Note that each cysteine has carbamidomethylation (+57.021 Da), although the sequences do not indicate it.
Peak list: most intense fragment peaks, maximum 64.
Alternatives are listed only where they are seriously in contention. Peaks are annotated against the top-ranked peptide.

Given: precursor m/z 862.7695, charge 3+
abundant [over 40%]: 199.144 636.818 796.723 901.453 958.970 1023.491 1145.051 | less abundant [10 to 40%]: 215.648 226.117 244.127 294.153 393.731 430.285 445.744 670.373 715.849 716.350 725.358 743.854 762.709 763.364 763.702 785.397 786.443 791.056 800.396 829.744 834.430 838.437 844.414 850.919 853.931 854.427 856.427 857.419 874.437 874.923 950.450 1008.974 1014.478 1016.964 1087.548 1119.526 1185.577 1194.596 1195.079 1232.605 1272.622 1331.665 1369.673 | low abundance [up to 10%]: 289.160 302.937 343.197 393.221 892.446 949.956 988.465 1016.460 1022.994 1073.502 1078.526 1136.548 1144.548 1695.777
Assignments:
  430.285 y3
  215.648 y3(2+)
  786.443 y7
  393.731 y7(2+)
  1272.622 y13
  636.818 y13(2+)
  743.854 y15(2+)
  800.396 y16(2+)
  850.919 y17(2+)
  901.453 y18(2+)
  958.970 y19(2+)
  1023.491 y20(2+)
  1087.548 y21(2+)
  1145.051 y22(2+)
  763.702 y22(3+)
  1194.596 y23(2+)
  796.723 y23(3+)
  829.744 y24(3+)
  199.144 b2
  670.373 b6
  785.397 b7
  1369.673 y14-H2O
  892.446 y18-H2O(2+)
  949.956 y19-H2O(2+)
  950.450 y19-NH3(2+)
  1014.478 y20-H2O(2+)
  1078.526 y21-H2O(2+)
  1136.548 y22-NH3(2+)
  1185.577 y23-H2O(2+)
  244.127 DK internal
  343.197 VDK internal
Top candidate: VVVDKEN(+0.98)TTIVDGGGEADAVADRVR
ID confidence: 99%
Alternative assignments: none close
Modifications: deamidation on N7; Chemical formula: C107H180N32O42; Precursor error: -2.6 ppm; Backbone bonds with an ion: 13 of 24; From protein: Chaperonin GroEL 1 (groEL1, Q0RRL9); Organism: Frankia alni; Precursor neutral mass: 2585.287 Da

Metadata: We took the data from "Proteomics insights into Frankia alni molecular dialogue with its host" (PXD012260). Species sampled: Frankia alni ACN14a. Digestion enzyme: trypsin. For these measurements the instrument was Q Exactive.